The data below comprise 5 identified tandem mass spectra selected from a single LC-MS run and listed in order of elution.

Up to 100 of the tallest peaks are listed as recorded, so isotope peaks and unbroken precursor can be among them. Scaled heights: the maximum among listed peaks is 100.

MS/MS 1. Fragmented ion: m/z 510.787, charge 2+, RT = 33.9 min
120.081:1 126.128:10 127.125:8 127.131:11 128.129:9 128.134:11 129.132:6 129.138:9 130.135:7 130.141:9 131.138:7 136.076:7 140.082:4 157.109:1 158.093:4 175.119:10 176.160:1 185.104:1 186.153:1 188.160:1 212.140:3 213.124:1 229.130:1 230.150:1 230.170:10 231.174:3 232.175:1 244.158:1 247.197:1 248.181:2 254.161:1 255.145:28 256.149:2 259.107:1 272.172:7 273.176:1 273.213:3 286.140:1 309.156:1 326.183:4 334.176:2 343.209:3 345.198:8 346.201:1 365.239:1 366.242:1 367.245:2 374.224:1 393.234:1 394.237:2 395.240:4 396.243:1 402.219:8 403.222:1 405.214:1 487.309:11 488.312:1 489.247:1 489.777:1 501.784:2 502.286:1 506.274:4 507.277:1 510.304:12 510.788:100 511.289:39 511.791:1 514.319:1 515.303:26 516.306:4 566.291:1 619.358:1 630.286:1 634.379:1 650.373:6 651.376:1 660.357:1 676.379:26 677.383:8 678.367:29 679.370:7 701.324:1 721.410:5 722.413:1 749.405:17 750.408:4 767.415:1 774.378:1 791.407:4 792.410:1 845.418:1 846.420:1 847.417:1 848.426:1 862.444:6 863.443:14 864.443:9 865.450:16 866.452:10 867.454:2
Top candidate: [+229.1629]-DGIYAPR (0.99)
Modifications: a TMT 6/10/11-plex tag on the N-terminus; Chemical formula: C43[13C]4H74N11[15N]O13; Calculated monoisotopic mass: 1019.5603 Da; Matched intensity: 81%; Source protein: Reticulocalbin-3 (CG9112, Q7K1W8); Species: Drosophila melanogaster; Residues whose order the peaks leave open: none
Labelled peaks:
| m/z | ion |
|---|---|
| 126.128 | reporter ion |
| 127.125 | reporter ion |
| 127.131 | reporter ion |
| 128.129 | reporter ion |
| 128.134 | reporter ion |
| 129.132 | reporter ion |
| 129.138 | reporter ion |
| 130.135 | reporter ion |
| 130.141 | reporter ion |
| 131.138 | reporter ion |
| 136.076 | Y immonium |
| 157.109 | y1-H2O |
| 158.093 | y1-NH3 |
| 175.119 | y1 |
| 230.170 | whole tag |
| 231.174 | whole tag isotope |
| 232.175 | whole tag 2nd isotope |
| 254.161 | y2-H2O |
| 255.145 | y2-NH3 |
| 256.149 | y2-NH3 isotope |
| 272.172 | y2 |
| 273.176 | y2 isotope |
| 326.183 | y3-NH3 |
| 334.176 | GIY internal |
| 343.209 | y3 |
| 345.198 | b1 |
| 346.201 | b1 isotope |
| 374.224 | a2 |
| 402.219 | b2 |
| 403.222 | b2 isotope |
| 405.214 | GIYA internal |
| 487.309 | a3 |
| 488.312 | a3 isotope |
| 489.247 | y4-NH3 |
| 501.784 | parent-H2O++ |
| 502.286 | parent-H2O++ isotope |
| 506.274 | y4 |
| 507.277 | y4 isotope |
| 510.788 | parent++ |
| 511.289 | parent++ isotope |
| 511.791 | parent++ 2nd isotope |
| 515.303 | b3 |
| 516.306 | b3 isotope |
| 619.358 | y5 |
| 650.373 | a4 |
| 651.376 | a4 isotope |
| 660.357 | b4-H2O |
| 676.379 | y6 |
| 677.383 | y6 isotope |
| 678.367 | b4 |
| 679.370 | b4 isotope |
| 721.410 | a5 |
| 722.413 | a5 isotope |
| 749.405 | b5 |
| 750.408 | b5 isotope |

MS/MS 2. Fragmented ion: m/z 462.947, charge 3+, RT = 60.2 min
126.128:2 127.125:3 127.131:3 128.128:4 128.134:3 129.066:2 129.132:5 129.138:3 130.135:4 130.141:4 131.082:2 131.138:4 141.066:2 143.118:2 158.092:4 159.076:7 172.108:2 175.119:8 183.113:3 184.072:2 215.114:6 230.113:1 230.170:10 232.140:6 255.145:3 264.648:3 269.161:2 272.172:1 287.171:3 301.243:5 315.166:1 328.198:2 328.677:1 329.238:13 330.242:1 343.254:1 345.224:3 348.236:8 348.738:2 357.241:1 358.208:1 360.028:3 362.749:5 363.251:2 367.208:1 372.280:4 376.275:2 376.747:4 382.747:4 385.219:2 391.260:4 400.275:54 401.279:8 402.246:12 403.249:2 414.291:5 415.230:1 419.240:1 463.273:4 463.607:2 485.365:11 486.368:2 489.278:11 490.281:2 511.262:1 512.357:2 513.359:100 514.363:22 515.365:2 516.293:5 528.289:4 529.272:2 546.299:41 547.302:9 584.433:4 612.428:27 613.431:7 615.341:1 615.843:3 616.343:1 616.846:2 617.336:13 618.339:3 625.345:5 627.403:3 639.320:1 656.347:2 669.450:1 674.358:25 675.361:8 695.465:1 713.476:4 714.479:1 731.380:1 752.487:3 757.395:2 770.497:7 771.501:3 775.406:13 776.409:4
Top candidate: [+229.1629]-VALVTGAGSGIGR (0.99)
Modifications: a TMT 6/10/11-plex tag on the N-terminus; Chemical formula: C57[13C]4H108N17[15N]O18; Calculated monoisotopic mass: 1385.8194 Da; Matched intensity: 85%; Residues whose order the peaks leave open: none
Labelled peaks:
| m/z | ion |
|---|---|
| 126.128 | reporter ion |
| 127.125 | reporter ion |
| 127.131 | reporter ion |
| 128.128 | reporter ion |
| 128.134 | reporter ion |
| 129.066 | GA internal |
| 129.132 | reporter ion |
| 129.138 | reporter ion |
| 130.135 | reporter ion |
| 130.141 | reporter ion |
| 131.082 | TG-CO internal |
| 131.138 | reporter ion |
| 141.066 | TG-H2O internal |
| 158.092 | y1-NH3 |
| 159.076 | TG internal |
| 175.119 | y1 |
| 215.114 | y2-NH3 |
| 230.113 | TGA internal |
| 230.170 | whole tag |
| 232.140 | y2 |
| 264.648 | y6-H2O++ |
| 301.243 | a1 |
| 315.166 | GSGI internal |
| 328.198 | y3-NH3 |
| 328.677 | y8-H2O++ |
| 329.238 | b1 |
| 330.242 | b1 isotope |
| 345.224 | y3 |
| 372.280 | a2 |
| 385.219 | y4-NH3 |
| 400.275 | b2 |
| 401.279 | b2 isotope |
| 402.246 | y4 |
| 403.249 | y4 isotope |
| 485.365 | a3 |
| 486.368 | a3 isotope |
| 489.278 | y5 |
| 490.281 | y5 isotope |
| 513.359 | b3 |
| 514.363 | b3 isotope |
| 515.365 | b3 2nd isotope |
| 528.289 | y6-H2O |
| 529.272 | y6-NH3 |
| 546.299 | y6 |
| 547.302 | y6 isotope |
| 584.433 | a4 |
| 612.428 | b4 |
| 613.431 | b4 isotope |
| 617.336 | y7 |
| 618.339 | y7 isotope |
| 656.347 | y8-H2O |
| 674.358 | y8 |
| 675.361 | y8 isotope |
| 695.465 | b5-H2O |
| 713.476 | b5 |
| 714.479 | b5 isotope |
| 752.487 | b6-H2O |
| 757.395 | y9-H2O |
| 770.497 | b6 |
| 771.501 | b6 isotope |
| 775.406 | y9 |
| 776.409 | y9 isotope |

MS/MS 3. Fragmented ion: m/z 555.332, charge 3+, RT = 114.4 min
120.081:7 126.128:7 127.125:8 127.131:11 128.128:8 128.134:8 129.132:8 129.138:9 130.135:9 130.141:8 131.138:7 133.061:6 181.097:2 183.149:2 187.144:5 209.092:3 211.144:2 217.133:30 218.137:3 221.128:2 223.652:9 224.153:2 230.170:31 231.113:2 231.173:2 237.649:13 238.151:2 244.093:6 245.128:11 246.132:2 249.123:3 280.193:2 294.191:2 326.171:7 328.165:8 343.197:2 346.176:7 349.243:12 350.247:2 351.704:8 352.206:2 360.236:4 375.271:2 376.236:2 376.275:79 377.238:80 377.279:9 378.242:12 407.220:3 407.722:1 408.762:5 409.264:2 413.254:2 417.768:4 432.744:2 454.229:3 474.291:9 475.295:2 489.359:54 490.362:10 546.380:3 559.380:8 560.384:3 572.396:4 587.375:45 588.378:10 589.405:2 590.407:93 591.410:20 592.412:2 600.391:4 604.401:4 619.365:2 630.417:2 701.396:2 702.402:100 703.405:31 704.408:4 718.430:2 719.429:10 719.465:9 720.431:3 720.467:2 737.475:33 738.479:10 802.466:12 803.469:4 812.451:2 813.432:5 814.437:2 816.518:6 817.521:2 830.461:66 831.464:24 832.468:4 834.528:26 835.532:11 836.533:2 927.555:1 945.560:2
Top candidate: [+229.1629]-FPLDQPFTIK[+229.1629] (0.99)
Modifications: a TMT 6/10/11-plex tag on the N-terminus and a TMT 6/10/11-plex tag on K10; Chemical formula: C75[13C]8H128N14[15N]2O19; Calculated monoisotopic mass: 1662.9751 Da; Matched intensity: 91%; Source protein: Atypical protein kinase C (aPKC, A1Z9X0); Species: Drosophila melanogaster; Residues whose order the peaks leave open: none
Labelled peaks:
| m/z | ion |
|---|---|
| 120.081 | F immonium |
| 126.128 | reporter ion |
| 127.125 | reporter ion |
| 127.131 | reporter ion |
| 128.128 | reporter ion |
| 128.134 | reporter ion |
| 129.132 | reporter ion |
| 129.138 | reporter ion |
| 130.135 | reporter ion |
| 130.141 | reporter ion |
| 131.138 | reporter ion |
| 183.149 | PL-CO internal |
| 211.144 | PL internal |
| 217.133 | PF-CO internal |
| 218.137 | PF-CO internal isotope |
| 221.128 | FT-CO internal |
| 230.170 | whole tag |
| 231.113 | FT-H2O internal |
| 231.173 | whole tag isotope |
| 244.093 | DQ internal |
| 245.128 | PF internal |
| 246.132 | PF internal isotope |
| 249.123 | FT internal |
| 326.171 | PLD internal |
| 328.165 | PFT-H2O internal |
| 346.176 | PFT internal |
| 349.243 | a1 |
| 350.247 | a1 isotope |
| 360.236 | y4-H2O++ |
| 376.275 | y1 |
| 377.238 | b1 |
| 377.279 | y1 isotope |
| 378.242 | b1 isotope |
| 408.762 | y5-H2O++ |
| 409.264 | y5-H2O++ isotope |
| 417.768 | y5++ |
| 454.229 | PLDQ internal |
| 474.291 | b2 |
| 475.295 | b2 isotope |
| 489.359 | y2 |
| 490.362 | y2 isotope |
| 559.380 | a3 |
| 560.384 | a3 isotope |
| 572.396 | y3-H2O |
| 587.375 | b3 |
| 588.378 | b3 isotope |
| 590.407 | y3 |
| 591.410 | y3 isotope |
| 592.412 | y3 2nd isotope |
| 702.402 | b4 |
| 703.405 | b4 isotope |
| 704.408 | b4 2nd isotope |
| 719.465 | y4-H2O |
| 720.467 | y4-H2O isotope |
| 737.475 | y4 |
| 738.479 | y4 isotope |
| 802.466 | a5 |
| 803.469 | a5 isotope |
| 812.451 | b5-H2O |
| 813.432 | b5-NH3 |
| 814.437 | b5-NH3 isotope |
| 816.518 | y5-H2O |
| 817.521 | y5-H2O isotope |
| 830.461 | b5 |
| 831.464 | b5 isotope |
| 832.468 | b5 2nd isotope |
| 834.528 | y5 |
| 835.532 | y5 isotope |
| 836.533 | y5 2nd isotope |
| 945.560 | y6-NH3 |

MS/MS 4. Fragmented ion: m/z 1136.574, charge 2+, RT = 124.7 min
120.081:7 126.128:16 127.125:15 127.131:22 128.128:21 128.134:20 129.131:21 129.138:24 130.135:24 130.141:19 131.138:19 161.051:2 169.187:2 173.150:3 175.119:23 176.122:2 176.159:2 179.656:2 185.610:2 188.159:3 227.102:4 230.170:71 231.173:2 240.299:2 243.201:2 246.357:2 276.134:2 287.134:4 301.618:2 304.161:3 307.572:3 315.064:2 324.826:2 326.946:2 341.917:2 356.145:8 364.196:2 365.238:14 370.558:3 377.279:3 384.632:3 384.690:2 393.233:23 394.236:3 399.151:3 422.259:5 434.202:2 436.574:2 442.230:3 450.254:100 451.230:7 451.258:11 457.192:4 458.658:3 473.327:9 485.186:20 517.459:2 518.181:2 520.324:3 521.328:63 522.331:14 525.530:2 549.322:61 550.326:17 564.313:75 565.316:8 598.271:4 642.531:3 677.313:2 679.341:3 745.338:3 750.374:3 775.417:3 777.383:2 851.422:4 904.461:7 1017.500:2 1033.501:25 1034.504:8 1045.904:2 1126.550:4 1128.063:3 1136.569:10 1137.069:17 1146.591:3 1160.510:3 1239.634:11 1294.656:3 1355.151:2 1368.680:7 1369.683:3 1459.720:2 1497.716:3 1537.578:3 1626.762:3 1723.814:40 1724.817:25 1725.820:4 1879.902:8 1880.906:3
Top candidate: [+229.1629]-YGVPEEEIFQTADLFER (0.99)
Modifications: a TMT 6/10/11-plex tag on the N-terminus; Chemical formula: C101[13C]4H155N22[15N]O33; Calculated monoisotopic mass: 2271.1262 Da; Matched intensity: 90%; Source protein: GH21596p (Dmel\CG5023, Q9I7J0); Species: Drosophila melanogaster; Residues whose order the peaks leave open: F9-Q10
Labelled peaks:
| m/z | ion |
|---|---|
| 120.081 | F immonium |
| 126.128 | reporter ion |
| 127.125 | reporter ion |
| 127.131 | reporter ion |
| 128.128 | reporter ion |
| 128.134 | reporter ion |
| 129.131 | reporter ion |
| 129.138 | reporter ion |
| 130.135 | reporter ion |
| 130.141 | reporter ion |
| 131.138 | reporter ion |
| 175.119 | y1 |
| 176.122 | y1 isotope |
| 227.102 | PE internal |
| 230.170 | whole tag |
| 231.173 | whole tag isotope |
| 276.134 | FQ internal |
| 287.134 | y2-NH3 |
| 304.161 | y2 |
| 356.145 | PEE internal |
| 365.238 | a1 |
| 393.233 | b1 |
| 394.236 | b1 isotope |
| 422.259 | a2 |
| 434.202 | y3-NH3 |
| 450.254 | b2 |
| 451.230 | y3 |
| 451.258 | b2 isotope |
| 485.186 | PEEE internal |
| 521.328 | a3 |
| 522.331 | a3 isotope |
| 549.322 | b3 |
| 550.326 | b3 isotope |
| 564.313 | y4 |
| 565.316 | y4 isotope |
| 598.271 | PEEEI internal |
| 679.341 | y5 |
| 745.338 | PEEEIF internal |
| 750.374 | y6 |
| 775.417 | b5 |
| 851.422 | y7 |
| 904.461 | b6 |
| 1033.501 | b7 |
| 1034.504 | b7 isotope |
| 1126.550 | y9 |
| 1128.063 | parent-NH3++ |
| 1136.569 | parent++ |
| 1137.069 | parent++ isotope |
| 1146.591 | b8 |
| 1239.634 | y10 |
| 1368.680 | y11 |
| 1369.683 | y11 isotope |
| 1497.716 | y12 |
| 1626.762 | y13 |
| 1723.814 | y14 |
| 1724.817 | y14 isotope |
| 1725.820 | y14 2nd isotope |
| 1879.902 | y16 |
| 1880.906 | y16 isotope |

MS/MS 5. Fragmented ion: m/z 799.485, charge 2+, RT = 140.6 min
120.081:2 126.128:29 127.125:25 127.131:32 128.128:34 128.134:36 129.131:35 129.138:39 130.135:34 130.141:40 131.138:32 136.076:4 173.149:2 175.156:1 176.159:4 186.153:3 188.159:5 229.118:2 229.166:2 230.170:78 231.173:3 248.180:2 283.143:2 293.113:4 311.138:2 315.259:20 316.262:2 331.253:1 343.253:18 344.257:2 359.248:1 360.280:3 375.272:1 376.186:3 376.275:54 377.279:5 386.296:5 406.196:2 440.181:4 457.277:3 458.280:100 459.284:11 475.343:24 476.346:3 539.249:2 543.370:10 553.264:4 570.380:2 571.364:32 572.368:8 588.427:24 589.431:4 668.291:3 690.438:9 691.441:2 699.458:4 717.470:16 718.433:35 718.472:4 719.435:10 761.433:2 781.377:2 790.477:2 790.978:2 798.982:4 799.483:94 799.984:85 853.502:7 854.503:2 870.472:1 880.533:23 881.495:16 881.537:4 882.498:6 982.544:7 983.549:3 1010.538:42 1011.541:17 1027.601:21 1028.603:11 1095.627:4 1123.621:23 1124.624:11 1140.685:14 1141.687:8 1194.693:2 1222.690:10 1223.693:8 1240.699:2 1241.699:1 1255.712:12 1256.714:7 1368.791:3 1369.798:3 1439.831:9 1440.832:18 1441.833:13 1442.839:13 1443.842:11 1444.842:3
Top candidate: [+229.1629]-IDIFYELVK[+229.1629] (0.99)
Modifications: a TMT 6/10/11-plex tag on the N-terminus and a TMT 6/10/11-plex tag on K9; Chemical formula: C72[13C]8H126N12[15N]2O19; Calculated monoisotopic mass: 1596.9533 Da; Matched intensity: 91%; Source protein: Eukaryotic translation initiation factor 5 (eIF5, Q9VXK6); Species: Drosophila melanogaster; Residues whose order the peaks leave open: none
Labelled peaks:
| m/z | ion |
|---|---|
| 120.081 | F immonium |
| 126.128 | reporter ion |
| 127.125 | reporter ion |
| 127.131 | reporter ion |
| 128.128 | reporter ion |
| 128.134 | reporter ion |
| 129.131 | reporter ion |
| 129.138 | reporter ion |
| 130.135 | reporter ion |
| 130.141 | reporter ion |
| 131.138 | reporter ion |
| 136.076 | Y immonium |
| 229.118 | DI internal |
| 230.170 | whole tag |
| 231.173 | whole tag isotope |
| 283.143 | FY-CO internal |
| 293.113 | YE internal |
| 311.138 | FY internal |
| 315.259 | a1 |
| 316.262 | a1 isotope |
| 343.253 | b1 |
| 344.257 | b1 isotope |
| 359.248 | y1-NH3 |
| 376.186 | DIF internal |
| 376.275 | y1 |
| 377.279 | y1 isotope |
| 406.196 | YEL internal |
| 440.181 | FYE internal |
| 458.280 | b2 |
| 459.284 | b2 isotope |
| 475.343 | y2 |
| 476.346 | y2 isotope |
| 539.249 | DIFY internal |
| 543.370 | a3 |
| 553.264 | IFYE internal |
| 571.364 | b3 |
| 572.368 | b3 isotope |
| 588.427 | y3 |
| 589.431 | y3 isotope |
| 690.438 | a4 |
| 691.441 | a4 isotope |
| 699.458 | y4-H2O |
| 717.470 | y4 |
| 718.433 | b4 |
| 718.472 | y4 isotope |
| 719.435 | b4 isotope |
| 790.477 | parent-H2O++ |
| 790.978 | parent-H2O++ isotope |
| 799.483 | parent++ |
| 799.984 | parent++ isotope |
| 853.502 | a5 |
| 854.503 | a5 isotope |
| 880.533 | y5 |
| 881.495 | b5 |
| 881.537 | y5 isotope |
| 882.498 | b5 isotope |
| 982.544 | a6 |
| 983.549 | a6 isotope |
| 1010.538 | b6 |
| 1011.541 | b6 isotope |
| 1027.601 | y6 |
| 1028.603 | y6 isotope |
| 1095.627 | a7 |
| 1123.621 | b7 |
| 1124.624 | b7 isotope |
| 1140.685 | y7 |
| 1141.687 | y7 isotope |
| 1194.693 | a8 |
| 1222.690 | b8 |
| 1223.693 | b8 isotope |
| 1255.712 | y8 |
| 1256.714 | y8 isotope |

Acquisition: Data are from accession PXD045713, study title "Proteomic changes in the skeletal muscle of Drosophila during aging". Organism of origin: Drosophila melanogaster. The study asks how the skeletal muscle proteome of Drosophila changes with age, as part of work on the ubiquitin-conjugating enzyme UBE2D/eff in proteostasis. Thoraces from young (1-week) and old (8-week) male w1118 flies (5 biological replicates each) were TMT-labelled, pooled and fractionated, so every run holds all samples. Experimental condition: run type: fraction series; strain: w1118; material: thorax (skeletal muscle), male; mixed conditions: age 1 week and 8 weeks; fraction: 10. The proteins underwent trypsin digestion. Run on Orbitrap Fusion, fragmented with HCD.